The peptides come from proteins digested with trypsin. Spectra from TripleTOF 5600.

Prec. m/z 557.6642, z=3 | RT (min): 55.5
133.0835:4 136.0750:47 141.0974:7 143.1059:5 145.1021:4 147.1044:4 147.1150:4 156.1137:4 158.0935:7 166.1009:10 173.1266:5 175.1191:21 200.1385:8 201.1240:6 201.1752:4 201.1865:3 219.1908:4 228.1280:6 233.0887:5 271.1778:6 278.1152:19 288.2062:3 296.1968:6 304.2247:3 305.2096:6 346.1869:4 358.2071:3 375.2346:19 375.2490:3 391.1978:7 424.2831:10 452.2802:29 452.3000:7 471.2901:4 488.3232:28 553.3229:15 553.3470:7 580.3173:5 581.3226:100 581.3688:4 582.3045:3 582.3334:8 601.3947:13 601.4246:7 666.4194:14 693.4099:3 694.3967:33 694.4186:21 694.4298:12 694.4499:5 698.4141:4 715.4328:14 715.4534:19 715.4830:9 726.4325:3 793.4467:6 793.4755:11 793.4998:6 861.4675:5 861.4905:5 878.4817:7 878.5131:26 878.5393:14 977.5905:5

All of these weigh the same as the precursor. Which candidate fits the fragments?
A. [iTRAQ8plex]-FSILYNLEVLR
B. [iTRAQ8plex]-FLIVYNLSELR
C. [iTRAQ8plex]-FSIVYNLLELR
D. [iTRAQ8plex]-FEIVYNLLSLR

The peptide is [iTRAQ8plex]-FEIVYNLLSLR (D). b and y ion matches: 3 for A, 3 for B, 3 for C and 12 for D.

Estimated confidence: 99%
Ions assigned: 175.1191 = y1 +R | 288.2062 = y2 +L | 375.2346 = y3 +S | 488.3232 = y4 +L | 601.3947 = y5 +L | 715.4534 = y6 +N | 878.5131 = y7 +Y | 977.5905 = y8 +V | 452.2802 = b1 +[iTRAQ8plex]-F | 581.3226 = b2 +E | 694.4186 = b3 +I | 793.4755 = b4 +V | 158.0935 = y1-NH3 | 271.1778 = y2-NH3 | 358.2071 = y3-NH3 | 471.2901 = y4-NH3 | 698.4141 = y6-NH3 | 861.4905 = y7-NH3 | 424.2831 = a1 | 553.3229 = a2 | 666.4194 = a3 | 201.1240 = internal LS | 278.1152 = internal YN | 391.1978 = internal YNL | 136.0750 = imm(Y)